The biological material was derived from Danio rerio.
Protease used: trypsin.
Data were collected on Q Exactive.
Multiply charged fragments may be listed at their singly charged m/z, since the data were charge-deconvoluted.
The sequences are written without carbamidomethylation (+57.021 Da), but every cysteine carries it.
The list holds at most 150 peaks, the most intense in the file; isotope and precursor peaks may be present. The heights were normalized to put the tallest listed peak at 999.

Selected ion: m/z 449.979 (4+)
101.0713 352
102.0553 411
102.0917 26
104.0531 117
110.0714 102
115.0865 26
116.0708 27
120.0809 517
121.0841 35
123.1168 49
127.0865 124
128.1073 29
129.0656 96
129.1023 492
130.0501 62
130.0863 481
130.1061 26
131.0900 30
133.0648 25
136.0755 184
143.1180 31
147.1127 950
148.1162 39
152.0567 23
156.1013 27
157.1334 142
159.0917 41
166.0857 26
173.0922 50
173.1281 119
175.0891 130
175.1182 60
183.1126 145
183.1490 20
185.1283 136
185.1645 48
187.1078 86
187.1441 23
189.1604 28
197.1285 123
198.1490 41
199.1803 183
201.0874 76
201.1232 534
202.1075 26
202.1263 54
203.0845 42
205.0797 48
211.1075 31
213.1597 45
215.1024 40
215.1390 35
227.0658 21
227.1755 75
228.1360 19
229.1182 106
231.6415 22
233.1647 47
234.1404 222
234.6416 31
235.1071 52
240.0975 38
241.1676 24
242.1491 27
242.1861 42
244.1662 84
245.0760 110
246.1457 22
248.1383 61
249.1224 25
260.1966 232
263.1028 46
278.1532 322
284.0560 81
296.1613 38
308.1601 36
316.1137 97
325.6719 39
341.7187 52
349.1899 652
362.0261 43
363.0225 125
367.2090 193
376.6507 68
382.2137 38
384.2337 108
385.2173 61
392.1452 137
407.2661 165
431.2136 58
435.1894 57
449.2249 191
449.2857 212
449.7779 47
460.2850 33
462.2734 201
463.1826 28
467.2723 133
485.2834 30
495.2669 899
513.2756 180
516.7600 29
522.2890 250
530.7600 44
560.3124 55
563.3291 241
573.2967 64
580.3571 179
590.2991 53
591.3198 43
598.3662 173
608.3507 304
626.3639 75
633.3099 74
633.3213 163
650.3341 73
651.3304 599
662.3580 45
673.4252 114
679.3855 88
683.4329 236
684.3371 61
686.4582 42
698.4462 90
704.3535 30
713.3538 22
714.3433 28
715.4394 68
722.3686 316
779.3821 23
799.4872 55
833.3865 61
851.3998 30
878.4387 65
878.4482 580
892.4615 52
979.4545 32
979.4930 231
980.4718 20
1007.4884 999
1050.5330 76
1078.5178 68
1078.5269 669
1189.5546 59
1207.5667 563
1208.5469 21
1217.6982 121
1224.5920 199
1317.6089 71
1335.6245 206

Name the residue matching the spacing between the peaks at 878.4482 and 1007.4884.
The observed gap, 129.0402, agrees with the residue mass of glutamate (E), 129.0426.

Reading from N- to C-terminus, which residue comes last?
Lysine [K].

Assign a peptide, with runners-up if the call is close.
DLQHRLDEAEQIAMK
How sure: 0.99

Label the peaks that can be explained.
101.0713 -> Q immonium, 102.0553 -> E immonium, 104.0531 -> M immonium, 110.0714 -> H immonium, 129.1023 -> y1-H2O, 130.0863 -> y1-NH3, 130.1061 -> y1-H2O M+1, 131.0900 -> y1-NH3 M+1, 147.1127 -> y1, 148.1162 -> y1 M+1, 201.1232 -> a2, 202.1263 -> a2 M+1, 211.1075 -> b2-H2O, 229.1182 -> b2, 231.6415 -> y4++, 278.1532 -> y2, 316.1137 -> internal-DEA, 325.6719 -> b5++, 349.1899 -> y3, 382.2137 -> b6++, 385.2173 -> internal-RLD, 431.2136 -> b7-NH3++, 462.2734 -> y4, 530.7600 -> b9-H2O++, 633.3099 -> b5-NH3, 650.3341 -> b5, 878.4482 -> b7, 979.4930 -> a8, 1007.4884 -> b8, 1050.5330 -> a9, 1078.5269 -> b9, 1189.5546 -> b10-H2O, 1207.5667 -> b10, 1317.6089 -> b11-H2O, 1335.6245 -> b11

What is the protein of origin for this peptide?
Myosin-7 (LOC100329748, A0AC58ISS6), residues 1796 to 1810; the same sequence is also encoded elsewhere (other genes: 7).

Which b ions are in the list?
b2, b5, b6, b7, b8, b9, b10 and b11.